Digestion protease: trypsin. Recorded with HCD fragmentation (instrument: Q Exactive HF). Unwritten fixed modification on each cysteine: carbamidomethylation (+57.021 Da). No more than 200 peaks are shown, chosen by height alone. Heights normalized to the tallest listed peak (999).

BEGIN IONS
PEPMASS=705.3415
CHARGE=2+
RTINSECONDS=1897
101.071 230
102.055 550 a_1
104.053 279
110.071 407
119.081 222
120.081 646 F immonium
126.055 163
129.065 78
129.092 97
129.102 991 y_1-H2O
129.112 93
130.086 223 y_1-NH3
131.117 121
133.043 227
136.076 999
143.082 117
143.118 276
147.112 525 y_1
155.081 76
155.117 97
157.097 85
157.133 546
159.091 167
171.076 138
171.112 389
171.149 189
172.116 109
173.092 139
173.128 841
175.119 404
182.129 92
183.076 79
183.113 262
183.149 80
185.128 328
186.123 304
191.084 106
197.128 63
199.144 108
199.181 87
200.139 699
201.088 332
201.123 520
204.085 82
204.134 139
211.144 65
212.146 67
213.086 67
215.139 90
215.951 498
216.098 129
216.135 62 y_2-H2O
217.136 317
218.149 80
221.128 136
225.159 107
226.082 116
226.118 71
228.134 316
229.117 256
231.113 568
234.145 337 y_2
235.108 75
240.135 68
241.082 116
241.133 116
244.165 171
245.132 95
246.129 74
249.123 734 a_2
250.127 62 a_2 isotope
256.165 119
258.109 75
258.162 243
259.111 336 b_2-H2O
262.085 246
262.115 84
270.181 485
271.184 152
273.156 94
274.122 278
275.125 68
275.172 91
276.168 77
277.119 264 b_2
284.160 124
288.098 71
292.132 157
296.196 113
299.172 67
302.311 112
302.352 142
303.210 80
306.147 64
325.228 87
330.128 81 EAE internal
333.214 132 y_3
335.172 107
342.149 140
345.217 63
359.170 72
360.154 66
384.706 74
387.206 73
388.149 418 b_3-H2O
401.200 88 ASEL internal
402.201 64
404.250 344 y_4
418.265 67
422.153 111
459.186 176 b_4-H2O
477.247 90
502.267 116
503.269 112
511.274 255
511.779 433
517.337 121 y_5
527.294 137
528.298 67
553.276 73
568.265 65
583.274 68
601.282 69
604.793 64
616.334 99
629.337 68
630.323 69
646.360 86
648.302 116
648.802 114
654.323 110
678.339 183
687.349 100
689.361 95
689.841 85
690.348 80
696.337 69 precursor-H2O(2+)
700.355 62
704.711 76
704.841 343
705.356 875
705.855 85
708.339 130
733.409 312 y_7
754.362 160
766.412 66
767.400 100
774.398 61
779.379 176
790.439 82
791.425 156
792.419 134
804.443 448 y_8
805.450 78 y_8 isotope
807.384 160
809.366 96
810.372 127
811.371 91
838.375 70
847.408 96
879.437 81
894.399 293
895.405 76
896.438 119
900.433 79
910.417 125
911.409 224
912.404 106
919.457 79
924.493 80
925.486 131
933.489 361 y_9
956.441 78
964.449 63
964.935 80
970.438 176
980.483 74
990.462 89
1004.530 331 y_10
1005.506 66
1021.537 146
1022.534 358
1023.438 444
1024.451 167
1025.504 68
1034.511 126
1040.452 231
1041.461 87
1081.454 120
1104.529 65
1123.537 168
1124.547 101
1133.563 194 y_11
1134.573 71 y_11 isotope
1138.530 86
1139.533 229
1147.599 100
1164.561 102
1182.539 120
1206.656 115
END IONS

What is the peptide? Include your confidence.
EFEAEASELAVSK
Match confidence: firm, 99%

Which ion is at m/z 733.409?
Peak m/z 733.409 -> y_7: the last 7 residues (SELAVSK), charge 1+.

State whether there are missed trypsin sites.
No, none.

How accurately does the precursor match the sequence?
The m/z should be 705.3434 in theory, so the error is -2.7 ppm.

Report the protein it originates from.
Radial spokehead-like protein (QR46_1113, A0A132NYY2), residues 42 to 54.